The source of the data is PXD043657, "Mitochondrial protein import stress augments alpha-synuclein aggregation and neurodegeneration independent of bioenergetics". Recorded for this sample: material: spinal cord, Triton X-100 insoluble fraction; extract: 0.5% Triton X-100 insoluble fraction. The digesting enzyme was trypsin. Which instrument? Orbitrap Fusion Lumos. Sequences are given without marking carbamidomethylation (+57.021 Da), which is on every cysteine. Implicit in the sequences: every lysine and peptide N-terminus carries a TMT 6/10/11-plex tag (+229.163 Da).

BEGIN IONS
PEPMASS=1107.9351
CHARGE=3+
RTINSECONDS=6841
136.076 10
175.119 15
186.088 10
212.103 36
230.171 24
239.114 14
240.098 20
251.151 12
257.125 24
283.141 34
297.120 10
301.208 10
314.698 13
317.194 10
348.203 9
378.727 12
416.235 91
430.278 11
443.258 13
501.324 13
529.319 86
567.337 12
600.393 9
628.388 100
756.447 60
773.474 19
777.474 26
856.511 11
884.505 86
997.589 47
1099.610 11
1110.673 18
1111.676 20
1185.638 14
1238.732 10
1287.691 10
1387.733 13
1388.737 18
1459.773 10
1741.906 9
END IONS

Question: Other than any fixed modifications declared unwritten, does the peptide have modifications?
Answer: No, there is none to report.

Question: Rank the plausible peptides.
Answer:
1) ADIVQQLLQQGASPNAATTSGYTPLHLAAR, probability 99%

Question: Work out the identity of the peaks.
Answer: [(136.076, "immonium Y"), (175.119, "y1"), (186.088, "internal QG"), (212.103, "internal PN"), (230.171, "whole tag"), (251.151, "internal LH"), (257.125, "internal QQ"), (283.141, "internal PNA"), (301.208, "b1"), (317.194, "y3"), (348.203, "internal PLH"), (416.235, "b2"), (430.278, "y4"), (501.324, "a3"), (529.319, "b3"), (567.337, "y5"), (600.393, "a4"), (628.388, "b4"), (756.447, "b5"), (777.474, "y7"), (856.511, "a6"), (884.505, "b6"), (997.589, "b7"), (1110.673, "b8"), (1111.676, "b8 iso1"), (1185.638, "y11"), (1238.732, "b9"), (1387.733, "y13"), (1388.737, "y27-NH3^2+")]